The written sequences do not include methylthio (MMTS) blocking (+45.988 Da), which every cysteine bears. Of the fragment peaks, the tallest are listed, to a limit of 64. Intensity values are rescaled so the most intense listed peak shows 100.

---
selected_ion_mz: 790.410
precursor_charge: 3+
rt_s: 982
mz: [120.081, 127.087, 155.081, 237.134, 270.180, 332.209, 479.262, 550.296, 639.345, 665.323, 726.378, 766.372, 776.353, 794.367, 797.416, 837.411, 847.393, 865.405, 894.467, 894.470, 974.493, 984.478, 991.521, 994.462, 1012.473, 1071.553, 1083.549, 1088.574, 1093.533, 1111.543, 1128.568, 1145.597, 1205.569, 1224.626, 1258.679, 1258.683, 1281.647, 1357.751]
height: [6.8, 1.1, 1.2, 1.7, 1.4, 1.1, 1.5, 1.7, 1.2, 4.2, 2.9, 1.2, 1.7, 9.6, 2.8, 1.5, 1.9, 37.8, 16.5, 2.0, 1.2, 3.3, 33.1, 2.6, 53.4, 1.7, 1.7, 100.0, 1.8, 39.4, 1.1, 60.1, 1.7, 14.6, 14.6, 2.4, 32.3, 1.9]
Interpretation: HVLEADEAFVLGPPPASTSYLR
Conf.: almost certain
Could also be: -
Modifications: none
Theoretical neutral mass: 2368.2063 Da
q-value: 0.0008
Source protein: 3-methylcrotonyl-CoA carboxylase, putative (Tb08.10K10.840, Q57YQ4)
Protein positions: 51-72
Protein's organism: Trypanosoma brucei
Observed mass: 2368.208 Da
Labelled peaks: 1088.574 -> y10; 1145.597 -> y11; 1012.473 -> b9; 1111.543 -> b10; 865.405 -> b8; 991.521 -> y9; 1281.647 -> b12; 894.467 -> y8; 1224.626 -> b11; 1258.679 -> y12; 794.367 -> b7; 120.081 -> F immonium; 665.323 -> b6; 984.478 -> a9; 726.378 -> y6; 797.416 -> y7; 994.462 -> b9-H2O; 847.393 -> b8-H2O; 1357.751 -> y13; 1093.533 -> b10-H2O; 776.353 -> b7-H2O; 1083.549 -> a10; 550.296 -> b5; 1071.553 -> y10-NH3; 237.134 -> b2; 479.262 -> b4; 837.411 -> a8; 270.180 -> internal VLG; 766.372 -> a7; 639.345 -> y5; 974.493 -> y9-NH3; 155.081 -> internal GP; 1128.568 -> y11-NH3; 127.087 -> internal GP-CO; 332.209 -> b3-H2O

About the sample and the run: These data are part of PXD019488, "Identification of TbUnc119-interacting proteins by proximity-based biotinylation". Sample source (organism): Trypanosoma brucei. The study seeks binding partners of the cargo carrier protein Unc119 in Trypanosoma brucei, to test for a lipidated intraflagellar transport pathway. BioID2 biotin ligase was fused to the N- or C-terminus of TbUnc119 and expressed from a cumate-inducible system in procyclic cells. Biotinylated proteins were affinity-purified and identified by LC-MS/MS with emPAI scoring. Conditions of this sample: strain: procyclic form; material: cells; genotype: N-terminal BioID2 fusion of TbUnc119 (3HA-BioID2-TbUnc119), cumate-inducible; treatment: proximity biotinylation bait: TbUnc119; extract: streptavidin affinity-purified biotinylated proteins, on-bead trypsin digest. enzyme=trypsin. Measurements were performed with TripleTOF 5600 as the instrument.